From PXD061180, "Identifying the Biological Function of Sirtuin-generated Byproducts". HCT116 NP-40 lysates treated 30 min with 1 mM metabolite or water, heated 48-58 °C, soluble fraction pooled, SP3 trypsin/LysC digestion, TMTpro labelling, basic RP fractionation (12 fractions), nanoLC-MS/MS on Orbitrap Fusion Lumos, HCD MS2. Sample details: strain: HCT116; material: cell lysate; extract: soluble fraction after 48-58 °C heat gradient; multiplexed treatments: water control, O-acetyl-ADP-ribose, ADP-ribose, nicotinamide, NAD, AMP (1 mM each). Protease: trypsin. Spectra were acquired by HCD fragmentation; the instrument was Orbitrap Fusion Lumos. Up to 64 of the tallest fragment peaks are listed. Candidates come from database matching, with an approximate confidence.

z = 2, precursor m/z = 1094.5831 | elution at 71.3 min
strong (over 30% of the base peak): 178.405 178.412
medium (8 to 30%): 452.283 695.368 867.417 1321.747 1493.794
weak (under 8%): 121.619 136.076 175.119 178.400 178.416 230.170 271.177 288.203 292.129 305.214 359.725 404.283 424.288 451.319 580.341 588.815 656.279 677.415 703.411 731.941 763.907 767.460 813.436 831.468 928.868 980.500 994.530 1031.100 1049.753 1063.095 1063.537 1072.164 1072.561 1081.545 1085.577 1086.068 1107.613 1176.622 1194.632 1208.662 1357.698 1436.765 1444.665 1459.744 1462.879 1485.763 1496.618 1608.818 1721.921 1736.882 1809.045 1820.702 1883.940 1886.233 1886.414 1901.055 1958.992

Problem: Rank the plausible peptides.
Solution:
1) [+304.2071]-FQDGDLTLYQSNTILR [almost certain, 99%]

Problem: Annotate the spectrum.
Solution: Imm-Y 136.076, y1 175.119, y2-NH3 271.177, y2 288.203, intact tag 305.214, a1 424.288, b1 452.283, b2 580.341, b3 695.368, y6 703.411, y7 831.468, b5 867.417, b6 980.500, y8 994.530, b7-H2O 1063.537, b7 1081.545, precursor-H2O²⁺ 1085.577, precursor-NH3²⁺ 1086.068, y9 1107.613, b8-H2O 1176.622, b8 1194.632, y10 1208.662, y11 1321.747, b9 1357.698, y12 1436.765, b10 1485.763, y13 1493.794, y14 1608.818, y15 1736.882, b14-NH3 1883.940

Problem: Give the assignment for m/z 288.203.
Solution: The peak at m/z 288.203 comes from y2, that is, the last 2 residues (LR), charge 1+.

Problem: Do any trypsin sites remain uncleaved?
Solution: Missed cleavages: none.

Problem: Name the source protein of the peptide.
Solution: Glutathione S-transferase P (GSTP1, P09211), residues 56 to 71.

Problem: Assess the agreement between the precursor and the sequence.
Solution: m/z (calc) = 1094.5821; error = +0.9 ppm.